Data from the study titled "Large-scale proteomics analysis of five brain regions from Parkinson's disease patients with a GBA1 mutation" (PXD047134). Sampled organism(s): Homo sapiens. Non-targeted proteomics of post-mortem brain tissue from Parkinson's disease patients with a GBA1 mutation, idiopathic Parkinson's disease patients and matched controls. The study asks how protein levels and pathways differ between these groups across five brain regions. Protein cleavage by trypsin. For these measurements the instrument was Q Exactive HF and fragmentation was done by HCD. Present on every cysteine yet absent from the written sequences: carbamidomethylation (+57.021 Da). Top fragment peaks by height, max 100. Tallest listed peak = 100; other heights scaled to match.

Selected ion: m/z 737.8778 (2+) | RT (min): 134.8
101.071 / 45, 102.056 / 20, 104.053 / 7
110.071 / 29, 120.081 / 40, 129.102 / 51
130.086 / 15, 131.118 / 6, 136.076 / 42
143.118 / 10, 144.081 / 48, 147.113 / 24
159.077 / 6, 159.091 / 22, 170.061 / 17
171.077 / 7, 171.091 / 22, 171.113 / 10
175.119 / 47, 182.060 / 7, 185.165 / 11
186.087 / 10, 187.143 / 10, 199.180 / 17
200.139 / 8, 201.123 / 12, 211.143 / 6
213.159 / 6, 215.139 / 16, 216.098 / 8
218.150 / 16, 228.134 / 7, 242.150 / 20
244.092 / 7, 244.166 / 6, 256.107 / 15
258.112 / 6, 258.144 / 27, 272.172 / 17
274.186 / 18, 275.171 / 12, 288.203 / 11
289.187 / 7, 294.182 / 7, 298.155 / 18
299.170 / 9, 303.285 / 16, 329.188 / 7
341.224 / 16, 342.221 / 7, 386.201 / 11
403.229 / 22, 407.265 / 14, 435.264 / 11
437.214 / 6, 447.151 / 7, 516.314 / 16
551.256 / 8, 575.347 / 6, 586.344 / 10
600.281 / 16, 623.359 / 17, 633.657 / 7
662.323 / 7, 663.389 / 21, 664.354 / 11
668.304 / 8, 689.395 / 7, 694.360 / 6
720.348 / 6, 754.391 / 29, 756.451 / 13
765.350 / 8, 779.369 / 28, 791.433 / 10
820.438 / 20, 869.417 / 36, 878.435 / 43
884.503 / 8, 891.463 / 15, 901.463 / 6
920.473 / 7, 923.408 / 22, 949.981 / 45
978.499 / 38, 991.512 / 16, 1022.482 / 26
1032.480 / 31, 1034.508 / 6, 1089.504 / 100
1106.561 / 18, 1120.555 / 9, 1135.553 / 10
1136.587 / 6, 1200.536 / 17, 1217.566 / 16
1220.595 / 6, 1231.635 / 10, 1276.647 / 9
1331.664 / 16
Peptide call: EPLIVFEEEDVR
Match probability: 85%
Elemental formula: C66H103N15O23
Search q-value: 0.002
Residues the ladder does not order: E1-L3, F6-D10
Assignments: 175.119 y1, 120.081 immonium F, 1022.482 y8, 923.408 y7, 102.056 a1, 274.186 y2, 664.354 y11-18^2+, 435.264 b4-18, 1135.553 y9, 1231.635 y10-17
Another precursor seems to contribute: LGEHNIDVLEGNEQFINAAK/3 at m/z 737.71, with 147.113 y1, 171.113 b2, 218.150 y2, 289.187 y3, 403.229 y4, 437.214 b4, 516.314 y5, 551.256 b5, 779.369 b7, 878.435 b8, 991.512 b9, 1120.555 b10, 1220.595 y11